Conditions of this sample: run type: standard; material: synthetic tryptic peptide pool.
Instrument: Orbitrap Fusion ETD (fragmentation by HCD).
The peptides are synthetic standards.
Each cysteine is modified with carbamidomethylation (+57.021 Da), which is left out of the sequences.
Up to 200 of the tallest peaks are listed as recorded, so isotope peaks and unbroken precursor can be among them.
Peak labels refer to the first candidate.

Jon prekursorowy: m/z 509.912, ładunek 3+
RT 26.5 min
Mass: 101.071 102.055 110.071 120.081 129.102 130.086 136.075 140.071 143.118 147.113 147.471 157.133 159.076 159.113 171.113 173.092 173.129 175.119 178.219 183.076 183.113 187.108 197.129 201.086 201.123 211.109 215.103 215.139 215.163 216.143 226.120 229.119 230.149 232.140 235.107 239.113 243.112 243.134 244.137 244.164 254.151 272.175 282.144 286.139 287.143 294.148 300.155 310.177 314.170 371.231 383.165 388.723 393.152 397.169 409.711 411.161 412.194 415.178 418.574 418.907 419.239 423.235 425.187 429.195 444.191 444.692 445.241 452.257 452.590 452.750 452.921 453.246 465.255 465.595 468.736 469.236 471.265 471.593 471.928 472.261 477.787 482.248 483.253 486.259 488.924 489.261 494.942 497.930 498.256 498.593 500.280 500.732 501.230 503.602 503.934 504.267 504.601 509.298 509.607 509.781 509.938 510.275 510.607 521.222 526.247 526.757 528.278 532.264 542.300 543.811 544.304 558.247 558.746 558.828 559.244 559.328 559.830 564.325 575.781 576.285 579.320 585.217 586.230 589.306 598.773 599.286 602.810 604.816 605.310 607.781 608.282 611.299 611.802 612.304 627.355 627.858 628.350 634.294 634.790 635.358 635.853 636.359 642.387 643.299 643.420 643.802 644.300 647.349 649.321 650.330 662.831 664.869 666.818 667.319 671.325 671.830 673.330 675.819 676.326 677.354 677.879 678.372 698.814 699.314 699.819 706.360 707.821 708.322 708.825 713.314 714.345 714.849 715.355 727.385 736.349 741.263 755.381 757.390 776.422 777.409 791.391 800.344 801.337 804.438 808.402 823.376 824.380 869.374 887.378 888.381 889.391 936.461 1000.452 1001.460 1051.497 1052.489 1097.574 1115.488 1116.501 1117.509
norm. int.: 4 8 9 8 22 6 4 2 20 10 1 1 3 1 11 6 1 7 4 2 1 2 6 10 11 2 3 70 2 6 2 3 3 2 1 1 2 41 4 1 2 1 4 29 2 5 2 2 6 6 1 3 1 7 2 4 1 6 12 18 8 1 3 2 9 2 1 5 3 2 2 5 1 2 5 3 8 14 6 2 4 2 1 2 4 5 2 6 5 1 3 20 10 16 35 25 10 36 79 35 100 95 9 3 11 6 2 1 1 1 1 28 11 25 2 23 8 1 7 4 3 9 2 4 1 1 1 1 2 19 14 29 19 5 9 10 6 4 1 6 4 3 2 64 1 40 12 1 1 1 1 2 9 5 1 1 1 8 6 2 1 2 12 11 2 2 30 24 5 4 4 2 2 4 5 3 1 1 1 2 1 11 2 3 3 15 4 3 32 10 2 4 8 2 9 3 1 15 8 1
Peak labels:
ion	m/z
y1 +K	147.113
y2 +M[Oxidation]	294.148
y3 +M	425.187
y4 +C	585.217
y5 +K	713.314
y6 +S	800.344
y7 +S	887.378
y7²⁺	444.191
y8 +I	1000.452
y8²⁺	500.732
y9 +D	1115.488
y9²⁺	558.247
y10²⁺ +V	607.781
y11²⁺ +A	643.299
y12²⁺ +E	707.821
b2 +LE	243.134
b3 +A	314.170
y1-H2O	129.102
y1-NH3	130.086
y2-CH4SO	230.149
y4-CH4SO	521.222
y5-CH4SO	649.321
y6-CH4SO	736.349
y7-CH4SO	823.376
y7-H2O	869.374
y7-CH4SO²⁺	412.194
y8-CH4SO	936.461
y8-CH4SO²⁺	468.736
y9-CH4SO	1051.497
y9-CH4SO²⁺	526.247
y10-CH4SO²⁺	575.781
y10-H2O²⁺	598.773
y11-CH4SO²⁺	611.299
y11-H2O²⁺	634.294
y12-CH4SO²⁺	675.819
y12-H2O²⁺	698.814
a2	215.139
int. AV-CO	143.118
int. AV	171.113
int. EA-CO	173.092
int. IS-CO	173.129
int. EA-H2O	183.076
int. IS-H2O	183.113
int. VD-CO	187.108
int. EA	201.086
int. IS	201.123
int. VD	215.103
int. DI	229.119
int. EAV-H2O	282.144
int. AVD	286.139
int. EAV	300.155
int. EAVD	415.178
imm(E)	102.055
a2 M+1	216.143
b2 M+1	244.137
int. AVD M+1	287.143
y7²⁺ M+1	444.692
y8-CH4SO²⁺ M+1	469.236
y8²⁺ M+1	501.230
y9-CH4SO²⁺ M+1	526.757
y9²⁺ M+1	558.746
y9²⁺ M+2	559.244
y10-CH4SO²⁺ M+1	576.285
y4 M+1	586.230
y10²⁺ M+1	608.282
y11-CH4SO²⁺ M+1	611.802
y11-CH4SO²⁺ M+2	612.304
y11-H2O²⁺ M+1	634.790
y11²⁺ M+1	643.802
y11²⁺ M+2	644.300
y5-CH4SO M+1	650.330
y12-CH4SO²⁺ M+1	676.326
y12-H2O²⁺ M+1	699.314
y12-H2O²⁺ M+2	699.819
y12²⁺ M+1	708.322
y12²⁺ M+2	708.825
y6 M+1	801.337
y7-CH4SO M+1	824.380
y7 M+1	888.381
y7 M+2	889.391
y8 M+1	1001.460
y9-CH4SO M+1	1052.489
y9 M+1	1116.501
y9 M+2	1117.509
Hits:
#1 LEAVDISSKCMM[Oxidation]K (0.90)
#2 LEAVDISSKCM[Oxidation]MK (0.05)
Same sequence; the site is what is uncertain.
Elemental formula: C62H110N16O22S3
Share of listed intensity explained: 51%
Backbone bonds with an ion: 12 of 12
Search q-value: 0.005
Cleavage: one end was not made by the enzyme
Order not shown by the fragments: none